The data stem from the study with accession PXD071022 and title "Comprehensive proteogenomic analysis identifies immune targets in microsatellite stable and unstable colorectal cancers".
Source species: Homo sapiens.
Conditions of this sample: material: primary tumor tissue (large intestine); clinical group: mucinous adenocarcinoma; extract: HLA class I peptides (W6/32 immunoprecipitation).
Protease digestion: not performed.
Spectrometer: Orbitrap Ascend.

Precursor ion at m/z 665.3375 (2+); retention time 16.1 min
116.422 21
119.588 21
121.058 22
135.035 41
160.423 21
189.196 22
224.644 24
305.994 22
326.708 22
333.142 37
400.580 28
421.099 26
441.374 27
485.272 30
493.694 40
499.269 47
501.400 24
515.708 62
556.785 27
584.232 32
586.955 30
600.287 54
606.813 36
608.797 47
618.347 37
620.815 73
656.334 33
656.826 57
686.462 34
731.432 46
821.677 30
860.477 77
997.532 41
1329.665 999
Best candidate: IPNRHIEHNEA (0.99)
Modified residues: none | Molecular formula: C56H88N20O18 | Theoretical neutral mass: 1328.6585 Da | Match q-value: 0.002 | From protein: Protein BEX4 (BEX4, Q9NWD9) | Species: Homo sapiens | Stretches of unproven order: P2-H5, N9-E10
Labelled peaks:
333.142: y3
499.269: b8^2
600.287: y10-17^2
608.797: y10^2
618.347: b5
620.815: b10^2
656.334: precursor-18^2
656.826: precursor-17^2
731.432: b6
860.477: b7
997.532: b8
1329.665: precursor